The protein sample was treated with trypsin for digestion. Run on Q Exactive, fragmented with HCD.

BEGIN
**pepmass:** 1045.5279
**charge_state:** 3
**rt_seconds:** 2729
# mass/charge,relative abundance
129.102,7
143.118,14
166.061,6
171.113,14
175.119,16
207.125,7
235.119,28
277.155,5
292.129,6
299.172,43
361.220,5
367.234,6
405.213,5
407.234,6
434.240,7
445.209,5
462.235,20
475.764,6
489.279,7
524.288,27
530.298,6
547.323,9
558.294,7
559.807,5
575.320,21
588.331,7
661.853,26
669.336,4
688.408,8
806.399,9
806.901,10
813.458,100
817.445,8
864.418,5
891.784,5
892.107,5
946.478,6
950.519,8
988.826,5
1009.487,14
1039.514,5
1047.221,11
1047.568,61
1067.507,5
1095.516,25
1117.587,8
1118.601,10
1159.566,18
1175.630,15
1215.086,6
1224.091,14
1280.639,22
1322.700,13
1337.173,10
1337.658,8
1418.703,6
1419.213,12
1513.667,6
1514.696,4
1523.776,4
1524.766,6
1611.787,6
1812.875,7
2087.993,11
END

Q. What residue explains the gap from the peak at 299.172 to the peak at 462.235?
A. Gap 163.063: tyrosine (Y), residue mass 163.063.

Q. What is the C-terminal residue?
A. Arginine (R).

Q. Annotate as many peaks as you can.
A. {"143.118": "a2", "171.113": "b2", "175.119": "y1", "207.125": "int PH-CO", "235.119": "int PH", "277.155": "int YL", "292.129": "int QY", "299.172": "b3", "361.220": "y3", "405.213": "int LQY", "407.234": "y7^2", "434.240": "a4", "445.209": "b4-NH3", "462.235": "b4", "475.764": "y8^2", "489.279": "y4", "524.288": "y9^2", "547.323": "a5", "558.294": "b5-NH3", "559.807": "y10^2", "575.320": "b5", "661.853": "y12^2", "688.408": "b6", "806.399": "y15^2", "806.901": "y15^2 13C", "813.458": "y7", "817.445": "b7", "950.519": "y8", "988.826": "y26^3", "1009.487": "y18^2", "1039.514": "prec-H2O^3", "1047.568": "y9", "1095.516": "y20^2", "1117.587": "b10", "1118.601": "y10", "1159.566": "y21^2", "1175.630": "y11", "1215.086": "y22-H2O^2", "1224.091": "y22^2", "1322.700": "y12", "1337.173": "y24^2", "1418.703": "y25^2", "1419.213": "y25^2 13C", "1523.776": "b13", "1524.766": "y14", "1611.787": "y15", "1812.875": "b16", "2087.993": "b19"}

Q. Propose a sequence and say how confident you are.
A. GLQYLLEKGDYKDSSDFGAPHPQVQSVR, 99%